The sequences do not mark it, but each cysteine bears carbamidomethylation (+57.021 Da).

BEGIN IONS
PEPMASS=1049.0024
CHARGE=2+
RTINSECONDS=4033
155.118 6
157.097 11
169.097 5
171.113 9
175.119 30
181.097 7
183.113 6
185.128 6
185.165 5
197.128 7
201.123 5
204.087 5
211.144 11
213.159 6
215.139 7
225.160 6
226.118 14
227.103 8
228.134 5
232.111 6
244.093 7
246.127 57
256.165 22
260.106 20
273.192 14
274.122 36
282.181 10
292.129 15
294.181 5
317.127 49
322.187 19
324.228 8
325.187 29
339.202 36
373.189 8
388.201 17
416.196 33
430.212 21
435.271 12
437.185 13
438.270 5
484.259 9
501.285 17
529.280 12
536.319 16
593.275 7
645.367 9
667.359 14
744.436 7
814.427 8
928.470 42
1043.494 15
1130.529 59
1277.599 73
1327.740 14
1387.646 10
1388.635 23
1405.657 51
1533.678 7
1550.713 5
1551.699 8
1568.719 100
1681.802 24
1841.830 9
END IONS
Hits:
1) VGVCIYQFSDNFMTLFR (0.99)
PTMs: only the fixed ones | Elemental formula: C96H141N23O26S2 | Matched intensity: 76% | Bonds covered: 15 of 16 | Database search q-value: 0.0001 | Precursor neutral mass: 2095.990 Da
Assigned peaks: y1 +R 175.119, y2 +F 322.187, y3 +L 435.271, y4 +T 536.319, y5 +M 667.359, y6 +F 814.427, y7 +N 928.470, y8 +D 1043.494, y9 +S 1130.529, y10 +F 1277.599, y11 +Q 1405.657, y12 +Y 1568.719, y13 +I 1681.802, y14 +C 1841.830, b2 +VG 157.097, b3 +V 256.165, b4 +C 416.196, b5 +I 529.280, y11-H2O 1387.646, y11-NH3 1388.635, y12-H2O 1550.713, y12-NH3 1551.699, a4 388.201, a5 501.285, int. TL-H2O 197.128, int. TL 215.139, int. VC-CO 232.111, int. CI-CO 246.127, int. VC 260.106, int. CI 274.122, int. YQ 292.129, int. GVC 317.127, int. VCI 373.189, int. GVCI 430.212, int. CIY 437.185

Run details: The sample originates from Roseburia intestinalis L1-82. Experimental condition: strain: L1-82; genome: PRJNA30005; medium: YCFA with 0.5% glucose; time: mid-exponential phase. Proteolysis was carried out with trypsin. The fragmentation method was HCD, and the measurements were made on Q Exactive.